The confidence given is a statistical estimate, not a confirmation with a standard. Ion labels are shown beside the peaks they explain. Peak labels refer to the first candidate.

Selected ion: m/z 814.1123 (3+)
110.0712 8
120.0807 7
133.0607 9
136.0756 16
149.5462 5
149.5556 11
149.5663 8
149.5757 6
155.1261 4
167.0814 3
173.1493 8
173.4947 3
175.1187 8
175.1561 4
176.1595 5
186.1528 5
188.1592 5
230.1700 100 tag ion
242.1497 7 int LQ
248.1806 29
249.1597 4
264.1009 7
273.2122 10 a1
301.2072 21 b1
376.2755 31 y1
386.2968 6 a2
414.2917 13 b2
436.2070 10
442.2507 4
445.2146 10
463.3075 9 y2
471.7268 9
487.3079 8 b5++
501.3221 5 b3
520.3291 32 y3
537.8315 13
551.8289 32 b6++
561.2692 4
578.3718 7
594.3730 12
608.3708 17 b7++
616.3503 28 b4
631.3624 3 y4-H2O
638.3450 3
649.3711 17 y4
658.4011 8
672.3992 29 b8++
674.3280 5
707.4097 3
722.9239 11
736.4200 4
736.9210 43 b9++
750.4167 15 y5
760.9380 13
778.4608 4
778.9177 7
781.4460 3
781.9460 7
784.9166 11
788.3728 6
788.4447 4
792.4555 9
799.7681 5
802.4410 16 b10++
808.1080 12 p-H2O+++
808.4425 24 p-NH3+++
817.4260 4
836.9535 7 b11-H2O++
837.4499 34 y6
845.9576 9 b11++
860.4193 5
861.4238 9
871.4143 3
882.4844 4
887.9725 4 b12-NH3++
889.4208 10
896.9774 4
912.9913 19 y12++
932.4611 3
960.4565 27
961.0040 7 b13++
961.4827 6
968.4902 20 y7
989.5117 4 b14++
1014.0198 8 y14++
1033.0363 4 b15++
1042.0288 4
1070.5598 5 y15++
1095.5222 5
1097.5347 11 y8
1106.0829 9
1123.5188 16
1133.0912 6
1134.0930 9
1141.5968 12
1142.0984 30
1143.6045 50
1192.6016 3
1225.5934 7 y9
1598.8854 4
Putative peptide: [TMT6plex]-AISDK[TMT6plex]ELQEMSTEGSK[TMT6plex] (99%)
Formula: C95[13C]12H181N22[15N]3O36S | Calculated mass: 2439.3135 Da | Error: +0.6 ppm | Bonds covered: 15 of 15 | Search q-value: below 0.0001 | Neutral mass: 2439.315 Da | Stretches of unproven order: none

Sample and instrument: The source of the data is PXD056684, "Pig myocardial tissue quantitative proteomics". The sample was prepared from Sus scrofa domesticus. Experimental condition: strain: Large White; material: myocardial tissue. Digested with trypsin. Precursors were fragmented using HCD; instrument: Orbitrap Fusion.